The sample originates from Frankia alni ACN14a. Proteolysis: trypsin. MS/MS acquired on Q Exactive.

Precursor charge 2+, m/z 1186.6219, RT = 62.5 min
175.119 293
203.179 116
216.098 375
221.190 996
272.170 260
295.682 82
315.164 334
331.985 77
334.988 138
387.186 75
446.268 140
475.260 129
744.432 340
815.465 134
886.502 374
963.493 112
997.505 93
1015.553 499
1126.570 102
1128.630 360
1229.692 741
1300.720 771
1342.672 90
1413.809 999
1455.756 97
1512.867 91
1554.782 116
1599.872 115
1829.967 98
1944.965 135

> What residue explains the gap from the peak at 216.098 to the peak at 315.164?
The two peaks differ by 99.066; this matches valine (V), residue mass 99.068.

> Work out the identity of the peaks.
y1 175.12
y4 446.27
y7 744.43
y8 815.47
y9 886.50
y10 1015.55
y11 1128.63
y12 1229.69
y13 1300.72
y14 1413.81
y15 1512.87
y18 1829.97
y19 1944.97
b2 216.10
b3 315.16

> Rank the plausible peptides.
TNVLDDDSVLATIEAAGQLGTLR - 99%

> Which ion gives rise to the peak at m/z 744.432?
m/z 744.432 is identified as y7, representing the last 7 residues (GQLGTLR), charge 1+.

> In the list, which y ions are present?
y1, y4, y7, y8, y9, y10, y11, y12, y13, y14, y15, y18 and y19.

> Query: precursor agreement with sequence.
Taking 1186.6188 as the calculated m/z, the error equals +2.6 ppm.

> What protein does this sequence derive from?
3-hydroxyacyl-CoA dehydrogenase type II (Short-chain type dehydrogenase/reductase) (FRAAL3518, Q0RJZ9), residues 58 to 80.